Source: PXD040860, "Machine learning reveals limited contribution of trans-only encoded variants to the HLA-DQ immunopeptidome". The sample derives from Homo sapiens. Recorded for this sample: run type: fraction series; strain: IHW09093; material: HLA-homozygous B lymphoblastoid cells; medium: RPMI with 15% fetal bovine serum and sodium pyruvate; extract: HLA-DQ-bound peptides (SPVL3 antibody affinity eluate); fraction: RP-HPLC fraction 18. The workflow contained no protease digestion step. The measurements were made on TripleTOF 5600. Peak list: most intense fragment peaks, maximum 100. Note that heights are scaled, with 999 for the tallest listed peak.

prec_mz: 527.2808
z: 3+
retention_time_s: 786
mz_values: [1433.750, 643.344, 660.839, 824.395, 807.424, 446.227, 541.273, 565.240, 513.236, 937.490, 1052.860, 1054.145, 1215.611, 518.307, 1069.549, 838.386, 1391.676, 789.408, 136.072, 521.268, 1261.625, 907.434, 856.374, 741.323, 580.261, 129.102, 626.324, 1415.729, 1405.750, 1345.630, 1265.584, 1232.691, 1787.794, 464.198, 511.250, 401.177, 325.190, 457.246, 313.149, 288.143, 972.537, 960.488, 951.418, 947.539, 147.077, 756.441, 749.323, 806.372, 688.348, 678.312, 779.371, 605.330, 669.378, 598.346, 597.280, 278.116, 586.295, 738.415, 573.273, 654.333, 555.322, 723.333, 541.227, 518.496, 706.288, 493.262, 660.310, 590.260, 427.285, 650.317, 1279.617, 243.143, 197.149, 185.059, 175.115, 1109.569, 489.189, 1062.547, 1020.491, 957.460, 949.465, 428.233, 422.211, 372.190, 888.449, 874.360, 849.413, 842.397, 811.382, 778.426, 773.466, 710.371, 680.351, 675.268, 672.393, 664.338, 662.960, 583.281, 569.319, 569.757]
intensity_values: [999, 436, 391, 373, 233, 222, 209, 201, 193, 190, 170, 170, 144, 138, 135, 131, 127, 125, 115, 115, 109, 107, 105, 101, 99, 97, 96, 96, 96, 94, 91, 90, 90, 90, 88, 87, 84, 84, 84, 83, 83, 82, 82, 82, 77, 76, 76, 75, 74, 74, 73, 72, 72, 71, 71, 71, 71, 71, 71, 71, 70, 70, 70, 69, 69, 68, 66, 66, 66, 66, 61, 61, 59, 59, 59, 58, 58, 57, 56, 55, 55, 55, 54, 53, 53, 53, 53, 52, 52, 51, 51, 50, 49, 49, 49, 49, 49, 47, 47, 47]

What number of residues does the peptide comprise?
A total of 14 residues.

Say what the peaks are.
y1+ +Q at 147.077, y6+ at 723.333, y7+ +T at 824.395, y8+ +I at 937.490, b2+ +NK at 243.143, b3+ +E at 372.190, b6+ +GTL at 643.344, b7+ +I at 756.441, b10+ +TDH at 1109.569, b12++ +PN at 660.839, b13+ +I at 1433.750, y7-H2O+ at 806.372, b5-NH3+ at 513.236, b6-NH3+ at 626.324, b7-H2O+ at 738.415, b13-H2O+ at 1415.729, a13+ at 1405.750, precursor-H2O+++ at 521.268, int. PNI at 325.190, int. DHPN at 464.198

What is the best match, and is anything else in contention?
NKEGTLITDHPNIQ
Match confidence: high, 90%

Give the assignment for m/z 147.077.
Assignment for m/z 147.077: y1+, i.e. the last residue (Q), charge 1+.